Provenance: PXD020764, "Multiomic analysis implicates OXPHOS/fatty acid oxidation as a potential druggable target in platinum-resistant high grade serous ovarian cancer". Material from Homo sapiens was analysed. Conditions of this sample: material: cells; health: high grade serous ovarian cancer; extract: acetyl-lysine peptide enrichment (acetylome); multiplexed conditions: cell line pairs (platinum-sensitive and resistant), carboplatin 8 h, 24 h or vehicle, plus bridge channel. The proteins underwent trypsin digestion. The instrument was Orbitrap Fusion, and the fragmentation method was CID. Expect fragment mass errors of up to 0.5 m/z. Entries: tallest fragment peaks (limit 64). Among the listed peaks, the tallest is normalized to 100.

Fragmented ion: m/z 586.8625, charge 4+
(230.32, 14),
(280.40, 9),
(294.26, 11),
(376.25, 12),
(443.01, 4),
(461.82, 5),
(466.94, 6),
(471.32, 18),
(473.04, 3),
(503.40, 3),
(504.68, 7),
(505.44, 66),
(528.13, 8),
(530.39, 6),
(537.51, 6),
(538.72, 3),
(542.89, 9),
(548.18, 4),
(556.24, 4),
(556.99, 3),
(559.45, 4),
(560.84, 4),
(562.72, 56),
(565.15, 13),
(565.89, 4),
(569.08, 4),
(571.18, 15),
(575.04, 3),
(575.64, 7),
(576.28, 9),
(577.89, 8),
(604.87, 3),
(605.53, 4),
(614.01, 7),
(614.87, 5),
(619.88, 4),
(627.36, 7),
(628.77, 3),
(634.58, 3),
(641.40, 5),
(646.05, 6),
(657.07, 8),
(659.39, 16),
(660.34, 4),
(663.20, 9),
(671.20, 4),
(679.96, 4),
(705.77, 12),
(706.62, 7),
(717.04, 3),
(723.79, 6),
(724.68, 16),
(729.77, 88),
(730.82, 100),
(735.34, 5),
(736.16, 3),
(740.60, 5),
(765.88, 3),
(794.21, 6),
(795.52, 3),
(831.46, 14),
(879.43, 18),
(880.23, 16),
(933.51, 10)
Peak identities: b1 2+ at 294.26; y1 at 376.25; b6 3+ at 471.32; y2 at 505.44; a1 at 559.45; b9 3+ at 571.18; y7 2+ at 646.05; y8 2+ at 730.82; y4 at 735.34; y4 M+1 at 736.16; y9 2+ at 795.52; y10 2+ at 831.46; y11 2+ at 879.43; y6 at 933.51
Interpretation: (tmt)-K(tmt)PAEK(ac)K(tmt)PTTEEK(tmt)
Match confidence: near certain
Lower-ranked matches: none
Modified residues: a TMT 6/10/11-plex tag on the N-terminus, a TMT 6/10/11-plex tag on K1, acetylation on K5, a TMT 6/10/11-plex tag on K6 and a TMT 6/10/11-plex tag on K12
Formula: C94[13C]16H186N20[15N]4O30
Calculated monoisotopic mass: 2343.4185 Da
Error: +1.0 ppm
Cleavages seen: 10 of 11
Species: Homo sapiens
Residues whose order the peaks leave open: P7-T8